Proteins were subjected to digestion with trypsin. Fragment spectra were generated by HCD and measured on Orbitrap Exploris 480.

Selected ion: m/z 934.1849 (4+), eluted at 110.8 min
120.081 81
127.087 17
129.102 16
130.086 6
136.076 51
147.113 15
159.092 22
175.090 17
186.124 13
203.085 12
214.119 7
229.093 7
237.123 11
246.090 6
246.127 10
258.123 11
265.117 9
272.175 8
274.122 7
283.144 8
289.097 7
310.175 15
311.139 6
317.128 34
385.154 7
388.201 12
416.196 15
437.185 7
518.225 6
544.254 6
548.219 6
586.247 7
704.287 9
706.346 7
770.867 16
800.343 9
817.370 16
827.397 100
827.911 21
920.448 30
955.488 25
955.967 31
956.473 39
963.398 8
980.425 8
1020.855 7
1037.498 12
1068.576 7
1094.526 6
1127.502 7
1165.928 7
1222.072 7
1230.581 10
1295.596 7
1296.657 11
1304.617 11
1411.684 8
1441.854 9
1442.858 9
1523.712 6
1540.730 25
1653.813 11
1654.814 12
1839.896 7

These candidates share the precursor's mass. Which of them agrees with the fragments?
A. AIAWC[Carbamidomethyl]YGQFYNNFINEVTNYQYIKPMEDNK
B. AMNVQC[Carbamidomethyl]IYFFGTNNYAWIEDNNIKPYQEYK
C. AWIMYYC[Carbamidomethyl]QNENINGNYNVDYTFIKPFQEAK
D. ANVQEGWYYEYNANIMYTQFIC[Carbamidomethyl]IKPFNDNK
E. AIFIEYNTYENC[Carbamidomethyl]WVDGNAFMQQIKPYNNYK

B. Ion matches (b and y): 1 for A, 25 for B, 2 for C, 1 for D and 2 for E.

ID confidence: confident, 99%
Annotated peaks:
mz,ion
147.113,y_1 +K
310.175,y_2 +Y
827.397,y_6
955.488,y_7 +K
1068.576,y_8 +I
1296.657,y_10 +NN
1411.684,y_11 +D
706.346,y_11++
1540.730,y_12 +E
770.867,y_12++
1653.813,y_13 +I
1839.896,y_14 +W
920.448,y_14++
955.967,y_15++ +A
1037.498,y_16++ +Y
1094.526,y_17++ +N
1230.581,y_20++ +GTN
203.085,b_2 +AM
317.128,b_3 +N
416.196,b_4 +V
544.254,b_5 +Q
704.287,b_6 +C[Carbamidomethyl]
817.370,b_7 +I
980.425,b_8 +Y
1127.502,b_9 +F
129.102,y_1-H2O
130.086,y_1-NH3
1523.712,y_12-NH3
1222.072,y_20-NH3++
1295.596,y_21-NH3++
800.343,b_7-NH3
963.398,b_8-NH3
175.090,a_2
388.201,a_4
186.124,int(NV-CO)
214.119,int(NV)
229.093,int(NN)
246.090,int(MN)
246.127,int(C[Carbamidomethyl]I-CO)
258.123,int(AW)
274.122,int(C[Carbamidomethyl]I)
283.144,int(YF-CO)
289.097,int(QC[Carbamidomethyl])
311.139,int(YF)
437.185,int(C[Carbamidomethyl]IY)
518.225,int(PYQE)
120.081,imm F
136.076,imm Y
159.092,imm W
956.473,y_15++ M+1
1654.814,y_13 M+1